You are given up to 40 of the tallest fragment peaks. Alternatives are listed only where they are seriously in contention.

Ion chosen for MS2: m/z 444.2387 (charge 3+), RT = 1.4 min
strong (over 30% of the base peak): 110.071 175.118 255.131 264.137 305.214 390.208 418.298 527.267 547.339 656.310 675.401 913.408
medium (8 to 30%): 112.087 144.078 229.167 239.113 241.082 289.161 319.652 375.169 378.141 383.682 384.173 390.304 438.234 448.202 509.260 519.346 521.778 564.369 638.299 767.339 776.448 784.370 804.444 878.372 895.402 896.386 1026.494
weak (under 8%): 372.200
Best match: [TMTpro]-LEQEHTNR 99%
PTMs: a TMTpro tag on the N-terminus
Precursor mass error: -1.4 ppm
Share of listed intensity explained: 92%
Bonds covered: 7 of 7
From protein: STE20-like serine/threonine-protein kinase (SLK, Q9H2G2)
Organism: Homo sapiens
Observed mass: 1329.694 Da
Ion assignments: 418.30 (b1), 110.07 (Imm-H), 390.21 (y3), 547.34 (b2), 527.27 (y4), 913.41 (y7), 175.12 (y1), 675.40 (b3), 656.31 (y5), 264.14 (y4^2), 255.13 (y4-H2O^2), 305.21 (tag ion), 784.37 (y6), 289.16 (y2), 804.44 (b4), 390.30 (a1), 384.17 (y6-NH3^2), 438.23 (p-H2O^3), 448.20 (y7-H2O^2), 638.30 (y5-H2O), 319.65 (y5-H2O^2), 112.09 (Imm-R-NH3), 767.34 (y6-NH3), 509.26 (y4-H2O), 896.39 (y7-NH3), 776.45 (a4), 383.68 (y6-H2O^2), 521.78 (b6^2), 895.40 (y7-H2O), 239.11 (internal-HT), 519.35 (a2), 372.20 (y3-H2O)

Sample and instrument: This sample is of Homo sapiens origin. Sample details: run type: fraction series; material: spinal cord tissue; extract: high-pH reversed-phase peptide fraction; fraction: 43. The proteins had been digested by trypsin. The instrument was Orbitrap Astral, and the fragmentation method was HCD.